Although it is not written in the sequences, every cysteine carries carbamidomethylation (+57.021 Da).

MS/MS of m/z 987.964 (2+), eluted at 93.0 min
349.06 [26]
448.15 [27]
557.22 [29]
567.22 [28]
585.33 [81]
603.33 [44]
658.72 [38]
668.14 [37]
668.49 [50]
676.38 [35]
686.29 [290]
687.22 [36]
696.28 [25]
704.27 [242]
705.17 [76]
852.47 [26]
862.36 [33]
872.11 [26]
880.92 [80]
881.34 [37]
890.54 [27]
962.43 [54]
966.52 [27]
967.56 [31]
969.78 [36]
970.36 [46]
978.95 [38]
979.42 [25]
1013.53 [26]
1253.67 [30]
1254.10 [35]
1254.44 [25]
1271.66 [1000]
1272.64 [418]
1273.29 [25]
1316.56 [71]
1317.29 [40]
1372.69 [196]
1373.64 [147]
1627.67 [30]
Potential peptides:
1. ESDTGLTPPSQWDLVSDK | 0.90
Formula: C85H131N21O33 | Explained intensity: 76% | Backbone bonds with an ion: 5 of 17 | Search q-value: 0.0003 | Protein match: AAA+ ATPase domain-containing protein (AB1Y20_010196, A0AB34K2Y4) | Location: 64-81 | Observed mass: 1973.913 Da | Residues whose order the peaks leave open: E1-L6, P8-Q11, W12-L14, S16-K18
Fragment ions:
y3: 349.06
y4: 448.15
y7: 862.36
y11: 1271.66
y12: 1372.69
b6: 603.33
b7: 704.27
y11-H2O: 1253.67
b6-H2O: 585.33
b7-H2O: 686.29
b10-H2O: 967.56
precursor-H2O++: 978.95
b7-H2O iso1: 687.22
b7 iso1: 705.17
y11 iso1: 1272.64
y12 iso1: 1373.64

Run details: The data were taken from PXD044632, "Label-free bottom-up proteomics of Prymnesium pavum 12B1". organism=Prymnesium parvum. Experimental condition: strain: 12B1; material: lyophilized cell pellet; extract: tryptic peptides (urea/SDS lysate). Enzymatic digestion was performed using trypsin. Recorded with CID fragmentation (instrument: Orbitrap Fusion). Fragment m/z values are accurate only to about 0.5.